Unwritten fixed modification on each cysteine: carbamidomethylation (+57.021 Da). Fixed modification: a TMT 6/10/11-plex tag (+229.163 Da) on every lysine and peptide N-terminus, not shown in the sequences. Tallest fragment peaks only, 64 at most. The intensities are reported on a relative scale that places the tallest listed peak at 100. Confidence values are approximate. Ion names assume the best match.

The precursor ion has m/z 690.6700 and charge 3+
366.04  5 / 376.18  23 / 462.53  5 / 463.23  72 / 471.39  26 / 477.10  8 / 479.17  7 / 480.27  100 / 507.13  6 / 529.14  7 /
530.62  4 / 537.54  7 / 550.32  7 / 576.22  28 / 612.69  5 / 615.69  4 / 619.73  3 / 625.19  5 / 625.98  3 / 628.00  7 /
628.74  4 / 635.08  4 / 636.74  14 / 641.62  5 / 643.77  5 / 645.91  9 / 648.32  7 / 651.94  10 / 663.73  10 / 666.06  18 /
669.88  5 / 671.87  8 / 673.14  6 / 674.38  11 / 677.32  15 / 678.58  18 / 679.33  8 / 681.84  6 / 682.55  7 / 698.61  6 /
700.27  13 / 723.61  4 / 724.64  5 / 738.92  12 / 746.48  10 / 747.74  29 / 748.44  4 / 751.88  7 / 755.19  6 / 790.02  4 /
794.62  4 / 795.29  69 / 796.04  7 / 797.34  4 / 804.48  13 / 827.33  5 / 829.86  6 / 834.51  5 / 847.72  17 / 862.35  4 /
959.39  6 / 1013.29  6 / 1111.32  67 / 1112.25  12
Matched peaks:
m/z 480.27: y7^2
m/z 463.23: y2
m/z 795.29: b13-H2O^2
m/z 1111.32: b8
m/z 747.74: b12^2
m/z 576.22: y3
m/z 471.39: y7-H2O^2
m/z 376.18: y1
m/z 847.72: b14^2
m/z 677.32: y4
m/z 636.74: y10^2
m/z 700.27: b5-H3PO4
m/z 804.48: b13^2
m/z 1112.25: b8 M+1
m/z 738.92: b12-H2O^2
m/z 477.10: b2
m/z 648.32: b11-H3PO4^2
m/z 959.39: y7
m/z 1013.29: b8-H3PO4
m/z 507.13: b8-H3PO4^2
m/z 612.69: b10-H3PO4^2
m/z 862.35: y6
Candidates, best first:
1. CSPGS[+79.9663]PTDPNATLSK: 0.80
2. CS[+79.9663]PGSPTDPNATLSK: 0.20
Organism: Homo sapiens

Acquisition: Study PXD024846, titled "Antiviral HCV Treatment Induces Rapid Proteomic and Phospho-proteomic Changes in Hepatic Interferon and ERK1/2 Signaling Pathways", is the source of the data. Derived from Homo sapiens. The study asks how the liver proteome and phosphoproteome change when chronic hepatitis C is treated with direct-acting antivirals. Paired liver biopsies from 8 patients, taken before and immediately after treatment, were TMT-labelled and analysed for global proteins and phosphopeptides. Source instrument: Orbitrap Fusion. Fragments were measured at unit resolution, so match them within 0.5 m/z.